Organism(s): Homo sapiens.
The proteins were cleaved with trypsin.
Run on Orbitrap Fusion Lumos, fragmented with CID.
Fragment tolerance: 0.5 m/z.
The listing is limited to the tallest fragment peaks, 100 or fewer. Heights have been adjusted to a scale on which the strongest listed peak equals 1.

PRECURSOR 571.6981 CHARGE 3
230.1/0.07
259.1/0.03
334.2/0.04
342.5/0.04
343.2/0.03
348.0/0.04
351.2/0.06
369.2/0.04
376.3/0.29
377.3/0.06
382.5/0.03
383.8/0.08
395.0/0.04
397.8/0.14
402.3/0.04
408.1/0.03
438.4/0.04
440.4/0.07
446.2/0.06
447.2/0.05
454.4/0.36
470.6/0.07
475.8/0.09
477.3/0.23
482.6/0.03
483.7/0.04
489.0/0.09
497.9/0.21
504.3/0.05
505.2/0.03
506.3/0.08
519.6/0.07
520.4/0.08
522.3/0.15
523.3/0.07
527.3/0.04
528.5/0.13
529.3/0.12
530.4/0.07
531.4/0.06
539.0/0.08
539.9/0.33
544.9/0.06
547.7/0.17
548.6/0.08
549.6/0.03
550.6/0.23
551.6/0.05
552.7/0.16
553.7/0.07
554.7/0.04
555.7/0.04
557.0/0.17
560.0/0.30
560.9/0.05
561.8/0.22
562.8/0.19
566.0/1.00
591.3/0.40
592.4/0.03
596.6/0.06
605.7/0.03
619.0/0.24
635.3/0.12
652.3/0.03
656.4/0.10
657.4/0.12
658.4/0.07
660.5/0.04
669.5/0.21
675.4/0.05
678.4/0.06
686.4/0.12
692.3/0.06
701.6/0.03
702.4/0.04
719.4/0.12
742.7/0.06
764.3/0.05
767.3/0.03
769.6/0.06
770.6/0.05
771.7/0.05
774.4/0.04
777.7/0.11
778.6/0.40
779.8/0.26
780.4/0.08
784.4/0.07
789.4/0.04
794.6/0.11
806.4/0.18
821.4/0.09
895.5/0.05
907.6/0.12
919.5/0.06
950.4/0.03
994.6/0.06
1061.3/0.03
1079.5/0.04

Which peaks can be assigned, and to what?
376.3 -> y1 | 477.3 -> y2 | 591.3 -> y3 | 719.4 -> y4 | 806.4 -> y5 | 919.5 -> y6 | 794.6 -> b5 | 397.8 -> b5++ | 907.6 -> b6 | 454.4 -> b6++ | 994.6 -> b7 | 497.9 -> b7++ | 561.8 -> b8++ | 619.0 -> b9++ | 669.5 -> b10++ | 702.4 -> y4-NH3 | 678.4 -> b4-NH3 | 489.0 -> b7-H2O++ | 566.0 -> p-H2O+++ | 377.3 -> y1 isotope | 592.4 -> y3 isotope

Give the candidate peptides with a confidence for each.
* [+229.1629]-RPVLVLSQNTK[+229.1629] [almost certain, 99%]

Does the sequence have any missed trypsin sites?
No missed sites.

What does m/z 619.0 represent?
The ion observed at m/z 619.0 is b9++. It represents the first 9 residues (RPVLVLSQN), charge 2+.